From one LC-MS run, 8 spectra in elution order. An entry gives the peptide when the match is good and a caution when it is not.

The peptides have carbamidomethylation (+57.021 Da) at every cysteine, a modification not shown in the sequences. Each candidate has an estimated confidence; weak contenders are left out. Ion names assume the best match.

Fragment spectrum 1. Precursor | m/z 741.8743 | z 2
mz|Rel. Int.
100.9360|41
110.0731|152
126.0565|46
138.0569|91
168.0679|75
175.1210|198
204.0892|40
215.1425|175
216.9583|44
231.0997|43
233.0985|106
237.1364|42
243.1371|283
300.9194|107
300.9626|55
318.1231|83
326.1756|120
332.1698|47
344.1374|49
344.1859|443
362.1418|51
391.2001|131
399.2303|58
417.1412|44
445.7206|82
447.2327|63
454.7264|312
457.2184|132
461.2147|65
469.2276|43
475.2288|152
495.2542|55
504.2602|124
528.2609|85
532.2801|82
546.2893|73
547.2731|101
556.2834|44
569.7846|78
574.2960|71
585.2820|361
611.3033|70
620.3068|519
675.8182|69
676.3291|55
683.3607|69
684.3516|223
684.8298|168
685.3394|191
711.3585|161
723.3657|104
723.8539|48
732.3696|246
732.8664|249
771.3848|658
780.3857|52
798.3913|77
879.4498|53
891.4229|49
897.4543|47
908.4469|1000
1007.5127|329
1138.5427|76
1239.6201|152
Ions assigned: 175.1210 (y1) | 391.2001 (y3) | 528.2609 (y4) | 585.2820 (y5) | 684.3516 (y6) | 771.3848 (y7) | 908.4469 (y8) | 454.7264 (y8^2) | 1007.5127 (y9) | 504.2602 (y9^2) | 569.7846 (y10^2) | 620.3068 (y11^2) | 684.8298 (y12^2) | 243.1371 (b2) | 344.1859 (b3) | 475.2288 (b4) | 574.2960 (b5) | 711.3585 (b6) | 798.3913 (b7) | 897.4543 (b8) | 891.4229 (y8-NH3) | 445.7206 (y8-H2O^2) | 495.2542 (y9-H2O^2) | 611.3033 (y11-H2O^2) | 675.8182 (y12-H2O^2) | 326.1756 (b3-H2O) | 457.2184 (b4-H2O) | 556.2834 (b5-H2O) | 780.3857 (b7-H2O) | 879.4498 (b8-H2O) | 215.1425 (a2) | 447.2327 (a4) | 683.3607 (a6) | 732.3696 (parent-H2O^2) | 231.0997 (internal ET) | 233.0985 (internal TM) | 237.1364 (internal VH) | 332.1698 (internal TMV) | 362.1418 (internal ETM) | 461.2147 (internal ETMV) | 469.2276 (internal TMVH) | 110.0731 (imm(H)) | 732.8664 (parent-H2O^2 M+1)
Peptide call: IETMVHSVGHSER via the M+1 peak
Estimated confidence: 0.99
Measured neutral mass: 1481.734 Da (M+1 peak)

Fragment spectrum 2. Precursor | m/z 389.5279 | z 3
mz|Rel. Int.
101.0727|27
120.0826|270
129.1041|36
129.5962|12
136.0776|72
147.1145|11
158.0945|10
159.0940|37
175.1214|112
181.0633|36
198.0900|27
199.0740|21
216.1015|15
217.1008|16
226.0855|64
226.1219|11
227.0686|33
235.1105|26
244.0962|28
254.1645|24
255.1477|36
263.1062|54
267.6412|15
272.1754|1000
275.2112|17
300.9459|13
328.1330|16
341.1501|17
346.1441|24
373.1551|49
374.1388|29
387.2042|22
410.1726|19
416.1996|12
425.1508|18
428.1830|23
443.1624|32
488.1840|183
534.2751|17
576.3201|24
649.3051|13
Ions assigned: 147.1145 (y1) | 275.2112 (y2) | 576.3201 (y4) | 226.1219 (b2) | 341.1501 (b3) | 428.1830 (b4) | 129.1041 (y1-H2O) | 129.5962 (y2-NH3^2) | 410.1726 (b4-H2O) | 136.0776 (imm(Y)) | 159.0940 (imm(W))
Peptide call: KN[Ammonia-loss]DSYWDKK
Estimated confidence: 0.35
Measured neutral mass: 1165.562 Da

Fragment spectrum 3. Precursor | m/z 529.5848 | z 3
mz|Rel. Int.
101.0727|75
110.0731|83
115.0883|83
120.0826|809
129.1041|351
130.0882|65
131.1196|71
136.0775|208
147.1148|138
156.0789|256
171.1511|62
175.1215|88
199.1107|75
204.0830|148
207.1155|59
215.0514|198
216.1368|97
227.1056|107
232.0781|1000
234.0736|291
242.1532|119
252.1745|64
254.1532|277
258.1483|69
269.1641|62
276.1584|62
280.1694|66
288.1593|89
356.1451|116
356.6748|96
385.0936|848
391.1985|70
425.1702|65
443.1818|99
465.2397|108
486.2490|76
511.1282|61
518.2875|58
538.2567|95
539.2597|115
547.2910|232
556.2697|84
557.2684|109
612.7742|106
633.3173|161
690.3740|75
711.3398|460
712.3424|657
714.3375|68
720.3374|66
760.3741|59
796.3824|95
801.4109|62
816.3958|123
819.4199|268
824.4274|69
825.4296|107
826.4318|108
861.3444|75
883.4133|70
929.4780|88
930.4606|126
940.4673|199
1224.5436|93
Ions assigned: 147.1148 (y1) | 276.1584 (y2) | 518.2875 (y4) | 633.3173 (y5) | 796.3824 (y6) | 883.4133 (y7) | 1224.5436 (y10) | 612.7742 (y10^2) | 720.3374 (y12^2) | 129.1041 (y1-H2O) | 130.0882 (y1-NH3) | 258.1483 (y2-H2O) | 711.3398 (y12-H2O^2) | 207.1155 (a2) | 120.0826 (imm(F)) | 136.0775 (imm(Y))
Peptide call: FSKPEN[Deamidated]SYDELEK
Estimated confidence: 0.95
Measured neutral mass: 1585.733 Da

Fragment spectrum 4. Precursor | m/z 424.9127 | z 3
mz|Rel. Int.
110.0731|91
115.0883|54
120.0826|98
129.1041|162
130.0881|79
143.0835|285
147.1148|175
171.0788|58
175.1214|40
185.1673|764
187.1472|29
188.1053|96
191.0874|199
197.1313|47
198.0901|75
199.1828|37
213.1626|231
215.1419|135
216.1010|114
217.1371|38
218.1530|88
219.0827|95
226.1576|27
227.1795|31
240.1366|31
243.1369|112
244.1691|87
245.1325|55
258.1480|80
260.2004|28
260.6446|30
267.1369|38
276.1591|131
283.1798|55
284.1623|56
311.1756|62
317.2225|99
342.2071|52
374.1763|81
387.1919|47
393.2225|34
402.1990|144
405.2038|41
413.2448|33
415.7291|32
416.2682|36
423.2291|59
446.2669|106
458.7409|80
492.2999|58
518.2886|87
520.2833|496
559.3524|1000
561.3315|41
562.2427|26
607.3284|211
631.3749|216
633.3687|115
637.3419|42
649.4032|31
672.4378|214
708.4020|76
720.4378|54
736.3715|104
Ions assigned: 147.1148 (y1) | 260.2004 (y2) | 518.2886 (y4) | 631.3749 (y5) | 215.1419 (b2) | 129.1041 (y1-H2O) | 130.0881 (y1-NH3) | 197.1313 (b2-H2O) | 187.1472 (a2)
Peptide call: TIIQDAIEELK
Estimated confidence: 0.85
Measured neutral mass: 1271.716 Da

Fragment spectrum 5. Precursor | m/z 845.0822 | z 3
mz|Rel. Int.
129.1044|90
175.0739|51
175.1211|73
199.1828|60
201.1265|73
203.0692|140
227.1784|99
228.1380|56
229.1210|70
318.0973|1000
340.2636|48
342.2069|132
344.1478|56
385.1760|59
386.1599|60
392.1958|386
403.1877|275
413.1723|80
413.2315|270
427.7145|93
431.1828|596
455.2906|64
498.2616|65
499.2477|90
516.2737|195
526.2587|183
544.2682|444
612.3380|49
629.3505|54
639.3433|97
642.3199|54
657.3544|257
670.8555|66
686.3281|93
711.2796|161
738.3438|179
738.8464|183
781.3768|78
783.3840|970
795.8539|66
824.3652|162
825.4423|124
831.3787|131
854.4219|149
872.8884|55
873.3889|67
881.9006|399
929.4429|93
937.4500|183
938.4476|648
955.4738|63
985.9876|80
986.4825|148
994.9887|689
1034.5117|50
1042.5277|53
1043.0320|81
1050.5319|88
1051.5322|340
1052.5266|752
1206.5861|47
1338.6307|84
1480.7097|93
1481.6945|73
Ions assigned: 175.1211 (y1) | 413.2315 (y3) | 686.3281 (y6) | 783.3840 (y7) | 392.1958 (y7^2) | 854.4219 (y8) | 427.7145 (y8^2) | 955.4738 (y9) | 1052.5266 (y10) | 1338.6307 (y13) | 738.3438 (y14^2) | 795.8539 (y15^2) | 831.3787 (y16^2) | 881.9006 (y17^2) | 938.4476 (y18^2) | 994.9887 (y19^2) | 1051.5322 (y20^2) | 203.0692 (b2) | 318.0973 (b3) | 431.1828 (b4) | 544.2682 (b5) | 657.3544 (b6) | 1480.7097 (b14) | 1034.5117 (y10-H2O) | 872.8884 (y17-H2O^2) | 873.3889 (y17-NH3^2) | 929.4429 (y18-H2O^2) | 985.9876 (y19-H2O^2) | 986.4825 (y19-NH3^2) | 1042.5277 (y20-H2O^2) | 413.1723 (b4-H2O) | 526.2587 (b5-H2O) | 639.3433 (b6-H2O) | 175.0739 (a2) | 403.1877 (a4) | 516.2737 (a5) | 199.1828 (internal LL-CO) | 201.1265 (internal DL-CO) | 227.1784 (internal LL) | 229.1210 (internal DL) | 340.2636 (internal LLL) | 342.2069 (internal DLL) | 344.1478 (internal DDL) | 385.1760 (internal DPTA) | 455.2906 (internal DLLL) | 738.8464 (y14^2 M+1) | 1043.0320 (y20-H2O^2 M+1)
Peptide call: SDDLLLITADHGNDPTAPGTDHTR via the M+1 peak
Estimated confidence: 0.99
Measured neutral mass: 2532.225 Da (M+1 peak)

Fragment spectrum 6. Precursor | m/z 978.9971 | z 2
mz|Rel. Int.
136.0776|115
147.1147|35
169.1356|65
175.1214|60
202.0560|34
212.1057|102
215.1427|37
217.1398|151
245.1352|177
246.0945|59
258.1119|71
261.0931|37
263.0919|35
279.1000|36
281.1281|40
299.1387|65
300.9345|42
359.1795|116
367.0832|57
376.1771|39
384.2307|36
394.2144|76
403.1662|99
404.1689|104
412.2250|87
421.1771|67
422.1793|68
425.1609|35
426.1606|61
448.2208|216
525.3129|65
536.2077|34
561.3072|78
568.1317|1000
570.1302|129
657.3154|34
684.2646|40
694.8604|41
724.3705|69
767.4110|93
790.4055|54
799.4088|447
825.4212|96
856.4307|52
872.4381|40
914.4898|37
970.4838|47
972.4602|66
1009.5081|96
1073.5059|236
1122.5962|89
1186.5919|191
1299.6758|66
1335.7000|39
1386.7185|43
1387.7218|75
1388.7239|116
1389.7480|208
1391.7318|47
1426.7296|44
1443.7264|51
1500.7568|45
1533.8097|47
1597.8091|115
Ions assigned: 175.1214 (y1) | 448.2208 (y4) | 561.3072 (y5) | 724.3705 (y6) | 825.4212 (y7) | 972.4602 (y8) | 1073.5059 (y9) | 1186.5919 (y10) | 1299.6758 (y11) | 1386.7185 (y12) | 1443.7264 (y13) | 1500.7568 (y14) | 1597.8091 (y15) | 799.4088 (y15^2) | 856.4307 (y16^2) | 245.1352 (b2) | 359.1795 (b3) | 657.3154 (b7) | 1009.5081 (y9-CH4SO) | 1122.5962 (y10-CH4SO) | 1533.8097 (y15-CH4SO) | 767.4110 (y15-CH4SO^2) | 790.4055 (y15-H2O^2) | 217.1398 (a2) | 212.1057 (internal NP) | 215.1427 (internal IT) | 246.0945 (internal MN) | 299.1387 (internal PGGS) | 412.2250 (internal PGGSI) | 525.3129 (internal PGGSII) | 136.0776 (imm(Y)) | 1387.7218 (y12 M+1) | 1388.7239 (y12 M+2)
Peptide call: IMNPGGSIITM[Oxidation]TYIGSER via the M+1 peak
Estimated confidence: 0.99
Measured neutral mass: 1955.980 Da (M+1 peak)

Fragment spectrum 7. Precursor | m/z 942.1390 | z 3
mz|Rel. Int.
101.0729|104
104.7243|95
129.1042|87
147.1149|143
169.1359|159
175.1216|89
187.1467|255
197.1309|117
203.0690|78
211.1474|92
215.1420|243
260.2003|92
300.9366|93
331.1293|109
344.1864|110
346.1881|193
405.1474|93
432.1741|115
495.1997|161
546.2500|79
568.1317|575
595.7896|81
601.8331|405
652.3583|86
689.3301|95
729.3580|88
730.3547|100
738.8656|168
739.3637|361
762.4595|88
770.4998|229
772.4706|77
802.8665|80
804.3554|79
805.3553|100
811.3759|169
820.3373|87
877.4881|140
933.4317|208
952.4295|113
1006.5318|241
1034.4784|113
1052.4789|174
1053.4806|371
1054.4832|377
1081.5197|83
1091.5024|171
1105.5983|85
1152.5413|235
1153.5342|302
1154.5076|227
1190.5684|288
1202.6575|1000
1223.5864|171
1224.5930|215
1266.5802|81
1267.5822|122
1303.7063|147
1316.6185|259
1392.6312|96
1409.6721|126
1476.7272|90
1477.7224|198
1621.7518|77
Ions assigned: 147.1149 (y1) | 260.2003 (y2) | 187.1467 (y3^2) | 762.4595 (y6) | 877.4881 (y7) | 1006.5318 (y8) | 1105.5983 (y9) | 1202.6575 (y10) | 601.8331 (y10^2) | 1303.7063 (y11) | 652.3583 (y11^2) | 495.1997 (b4) | 820.3373 (b8) | 933.4317 (b9) | 1034.4784 (b10) | 1091.5024 (b11) | 546.2500 (b11^2) | 1190.5684 (b12) | 595.7896 (b12^2) | 1392.6312 (b14) | 1621.7518 (b16) | 811.3759 (b16^2) | 129.1042 (y1-H2O) | 802.8665 (b16-NH3^2) | 169.1359 (internal PV-CO) | 197.1309 (internal PV) | 203.0690 (internal SD) | 215.1420 (internal IT) | 331.1293 (internal SDQ) | 101.0729 (imm(Q))
Peptide call: DNQHPGGNITGVSDQTPVEDQFNLIK via the M+1 peak
Estimated confidence: 0.99
Measured neutral mass: 2823.395 Da (M+1 peak)

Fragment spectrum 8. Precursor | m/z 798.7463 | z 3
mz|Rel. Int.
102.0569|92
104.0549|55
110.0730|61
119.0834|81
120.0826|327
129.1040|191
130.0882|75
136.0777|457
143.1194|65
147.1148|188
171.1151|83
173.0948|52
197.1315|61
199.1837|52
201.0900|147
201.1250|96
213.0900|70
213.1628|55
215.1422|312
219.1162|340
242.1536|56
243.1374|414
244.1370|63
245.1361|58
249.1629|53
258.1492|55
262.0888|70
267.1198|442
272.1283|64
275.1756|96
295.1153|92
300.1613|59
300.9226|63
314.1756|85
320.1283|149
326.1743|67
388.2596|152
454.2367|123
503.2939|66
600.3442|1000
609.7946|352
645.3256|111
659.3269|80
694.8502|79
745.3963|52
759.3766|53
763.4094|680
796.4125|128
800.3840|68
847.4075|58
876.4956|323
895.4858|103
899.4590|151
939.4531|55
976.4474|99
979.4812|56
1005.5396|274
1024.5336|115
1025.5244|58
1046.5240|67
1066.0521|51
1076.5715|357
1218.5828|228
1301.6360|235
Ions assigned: 147.1148 (y1) | 275.1756 (y2) | 388.2596 (y3) | 503.2939 (y4) | 600.3442 (y5) | 763.4094 (y6) | 876.4956 (y7) | 1005.5396 (y8) | 1076.5715 (y9) | 243.1374 (b2) | 800.3840 (b7) | 899.4590 (b8) | 1046.5240 (b9) | 1218.5828 (b11) | 609.7946 (b11^2) | 659.3269 (b12^2) | 694.8502 (b13^2) | 759.3766 (b14^2) | 129.1040 (y1-H2O) | 130.0882 (y1-NH3) | 258.1492 (y2-NH3) | 745.3963 (y6-H2O) | 215.1422 (a2) | 143.1194 (internal VA-CO) | 171.1151 (internal VA) | 173.0948 (internal AE-CO) | 201.0900 (internal AE) | 213.0900 (internal PD) | 242.1536 (internal LQ) | 272.1283 (internal GDV) | 300.1613 (internal VAE) | 314.1756 (internal AEL) | 320.1283 (internal FGD) | 326.1743 (internal PDL) | 454.2367 (internal PDLQ) | 102.0569 (imm(E)) | 120.0826 (imm(F)) | 136.0777 (imm(Y))
Peptide call: LEENGKEVFGDVAELYPDLQK via the M+1 peak
Estimated confidence: 0.99
Measured neutral mass: 2393.217 Da (M+1 peak)

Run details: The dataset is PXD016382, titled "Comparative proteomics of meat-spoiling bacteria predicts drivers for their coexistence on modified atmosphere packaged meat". Recorded for this sample: material: bacterial cells; medium: meat simulation medium; time: exponential growth phase. Digestion was done with trypsin. Spectra from Q Exactive HF-X, fragmentation method HCD.